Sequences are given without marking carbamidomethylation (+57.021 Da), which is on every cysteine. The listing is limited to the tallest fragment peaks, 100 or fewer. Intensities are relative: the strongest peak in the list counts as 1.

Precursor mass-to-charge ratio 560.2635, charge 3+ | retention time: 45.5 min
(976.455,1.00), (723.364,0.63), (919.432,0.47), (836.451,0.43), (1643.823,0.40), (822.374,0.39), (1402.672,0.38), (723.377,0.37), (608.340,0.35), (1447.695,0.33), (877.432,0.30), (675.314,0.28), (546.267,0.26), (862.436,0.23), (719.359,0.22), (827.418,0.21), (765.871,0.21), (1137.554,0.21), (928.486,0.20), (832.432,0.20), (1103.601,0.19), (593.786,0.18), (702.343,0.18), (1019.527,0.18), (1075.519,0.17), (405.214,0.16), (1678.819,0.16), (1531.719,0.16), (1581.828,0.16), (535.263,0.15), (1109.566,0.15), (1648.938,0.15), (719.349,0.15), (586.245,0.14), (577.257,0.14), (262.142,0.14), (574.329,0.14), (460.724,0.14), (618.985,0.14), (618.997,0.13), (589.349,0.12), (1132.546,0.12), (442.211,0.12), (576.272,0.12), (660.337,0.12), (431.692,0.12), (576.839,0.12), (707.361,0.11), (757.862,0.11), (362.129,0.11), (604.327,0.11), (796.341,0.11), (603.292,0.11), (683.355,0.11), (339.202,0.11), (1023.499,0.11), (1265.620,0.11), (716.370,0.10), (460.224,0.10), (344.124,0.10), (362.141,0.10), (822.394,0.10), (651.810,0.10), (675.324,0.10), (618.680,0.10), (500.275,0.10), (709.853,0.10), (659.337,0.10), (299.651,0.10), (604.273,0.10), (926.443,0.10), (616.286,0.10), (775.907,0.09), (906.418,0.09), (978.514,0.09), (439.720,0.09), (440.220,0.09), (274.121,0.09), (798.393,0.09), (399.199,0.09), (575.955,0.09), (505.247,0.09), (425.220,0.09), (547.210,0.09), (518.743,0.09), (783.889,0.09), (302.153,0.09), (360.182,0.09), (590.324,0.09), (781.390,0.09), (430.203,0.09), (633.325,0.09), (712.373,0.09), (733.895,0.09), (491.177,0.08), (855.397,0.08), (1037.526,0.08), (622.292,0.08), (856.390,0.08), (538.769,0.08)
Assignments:
ion	m/z
y_2	262.142
y_3	399.199
y_4	546.267
y_5	675.314
y_6	822.374
y_7	919.432
y_7++	460.224
y_8	976.455
y_9	1075.519
y_11++	659.337
y_12++	709.853
b_3	362.141
b_5	604.273
y_10-H2O++	593.786
y_13-NH3++	765.871
b_3-H2O	344.124
b_5-H2O	586.245
a_5	576.272
GPF internal	302.153
Best candidate: METIEVGPFEFHDK
Est. probability: 99%
Modified residues: none | Error: -1.3 ppm | Share of listed intensity explained: 26% | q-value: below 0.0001 | Measured neutral mass: 1677.769 Da | Residues whose order the peaks leave open: M1-E2, I4-E5, D13-K14

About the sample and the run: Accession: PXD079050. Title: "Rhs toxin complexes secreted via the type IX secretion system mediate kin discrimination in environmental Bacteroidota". The material is from Chryseobacterium nematophagum. Overnight culture supernatants were filtered and proteins precipitated with TCA, then digested with trypsin by FASP. Peptides were run by nanoLC on a C18 Aurora column coupled to a timsTOF HT in DDA-PASEF mode. Conditions of this sample: material: culture supernatant (secreted proteins); time: overnight culture; extract: TCA precipitation. Digestion was done with trypsin. Instrument = timsTOF HT.